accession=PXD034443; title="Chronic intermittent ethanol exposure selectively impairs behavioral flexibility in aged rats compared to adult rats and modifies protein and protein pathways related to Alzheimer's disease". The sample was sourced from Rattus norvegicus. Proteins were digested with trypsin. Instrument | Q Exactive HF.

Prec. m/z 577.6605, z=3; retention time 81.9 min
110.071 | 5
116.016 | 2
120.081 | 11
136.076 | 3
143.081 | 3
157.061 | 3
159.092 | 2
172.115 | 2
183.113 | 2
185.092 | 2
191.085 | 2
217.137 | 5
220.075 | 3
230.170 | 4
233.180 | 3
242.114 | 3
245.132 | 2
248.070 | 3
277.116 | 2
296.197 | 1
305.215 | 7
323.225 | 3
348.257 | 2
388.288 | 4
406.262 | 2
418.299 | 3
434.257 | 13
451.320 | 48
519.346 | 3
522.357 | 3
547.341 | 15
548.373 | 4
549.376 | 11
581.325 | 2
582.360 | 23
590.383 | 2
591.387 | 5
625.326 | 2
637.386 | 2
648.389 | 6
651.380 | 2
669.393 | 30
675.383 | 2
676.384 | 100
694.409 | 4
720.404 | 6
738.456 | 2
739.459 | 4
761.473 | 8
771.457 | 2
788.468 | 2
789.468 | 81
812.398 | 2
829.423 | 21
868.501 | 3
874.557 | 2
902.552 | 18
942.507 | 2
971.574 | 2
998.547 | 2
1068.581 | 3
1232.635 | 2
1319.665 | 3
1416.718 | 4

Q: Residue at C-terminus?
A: K, that is, lysine.

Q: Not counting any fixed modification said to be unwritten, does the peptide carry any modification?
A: Yes. Modification entry: a TMTpro tag on the N-terminus, carbamidomethylation on C6 and a TMTpro tag on K9.

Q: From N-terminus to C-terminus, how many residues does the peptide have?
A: It contains 9 residues.

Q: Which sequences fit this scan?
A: [TMTpro]-ELELLC[Carbamidomethyl]SMK[TMTpro]
Assignment confidence: 0.99

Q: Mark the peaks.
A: 676.384 is b3; 789.468 is b4; 451.320 is y1; 669.393 is y3; 582.360 is y2; 829.423 is y4; 902.552 is b5; 547.341 is b2; 434.257 is b1; 761.473 is a4; 305.215 is intact tag; 648.389 is a3; 220.075 is int. C[Carbamidomethyl]S-CO; 248.070 is int. C[Carbamidomethyl]S; 519.346 is a2; 874.557 is a5; 651.380 is y3-H2O; 771.457 is b4-H2O; 942.507 is y5; 812.398 is y4-NH3; 406.262 is a1

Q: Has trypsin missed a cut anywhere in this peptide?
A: None present.

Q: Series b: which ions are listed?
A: b1, b2, b3, b4 and b5.